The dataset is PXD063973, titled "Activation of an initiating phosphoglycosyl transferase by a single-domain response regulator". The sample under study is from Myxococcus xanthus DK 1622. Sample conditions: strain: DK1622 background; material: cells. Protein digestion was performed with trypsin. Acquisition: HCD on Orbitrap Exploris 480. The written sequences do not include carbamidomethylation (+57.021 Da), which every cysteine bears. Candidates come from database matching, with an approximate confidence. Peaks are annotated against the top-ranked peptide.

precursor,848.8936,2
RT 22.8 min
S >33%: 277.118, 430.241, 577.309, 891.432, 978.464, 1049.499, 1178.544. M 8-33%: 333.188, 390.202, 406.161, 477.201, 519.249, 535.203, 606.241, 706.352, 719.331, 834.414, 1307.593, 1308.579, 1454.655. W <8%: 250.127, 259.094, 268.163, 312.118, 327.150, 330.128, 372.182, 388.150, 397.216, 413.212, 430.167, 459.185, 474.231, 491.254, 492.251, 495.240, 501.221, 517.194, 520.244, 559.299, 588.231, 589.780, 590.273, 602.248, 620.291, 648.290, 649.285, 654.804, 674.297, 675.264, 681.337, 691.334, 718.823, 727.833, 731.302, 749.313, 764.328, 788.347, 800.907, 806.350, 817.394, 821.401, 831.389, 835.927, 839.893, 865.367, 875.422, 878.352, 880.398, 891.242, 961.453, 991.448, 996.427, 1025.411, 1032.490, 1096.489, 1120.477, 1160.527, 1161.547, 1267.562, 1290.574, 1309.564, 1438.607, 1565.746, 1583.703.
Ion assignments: y(3) +SAR (333.188), y(4) +P (430.241), y(5) +F (577.309), y(6) +E (706.352), y(7) +Q (834.414), y(8) +G (891.432), y(9) +S (978.464), y(10) +A (1049.499), y(11) +E (1178.544), y(11) 2+ (589.780), y(12) +E (1307.593), y(13) +F (1454.655), y(13) 2+ (727.833), y(14) +E (1583.703), b(3) +IEF (390.202), b(4) +E (519.249), b(5) +E (648.290), b(6) +A (719.331), b(7) +S (806.350), b(9) +GQ (991.448), b(10) +E (1120.477), b(11) +F (1267.562), y(4)-NH3 (413.212), y(5)-H2O (559.299), y(7)-NH3 (817.394), y(9)-NH3 (961.453), y(10)-NH3 (1032.490), y(11)-H2O (1160.527), y(12)-NH3 (1290.574), y(13)-H2O 2+ (718.823), b(7)-H2O (788.347), a(4) (491.254), a(5) (620.291), a(6) (691.334), p-H2O 2+ (839.893), int(EE) (259.094), int(EF) (277.118), int(EEA-H2O) (312.118), int(EEA) (330.128), int(EFE-H2O) (388.150), int(EFE) (406.161), int(FEEA) (477.201), int(EFEE) (535.203)
Possible sequences:
1. IEFEEASGQEFPSAR, probability 0.99
Modified residues: none
Formula: C74H109N19O27
Precursor mass error: -0.8 ppm
Bonds covered: 12 of 14
Organism: Myxococcus xanthus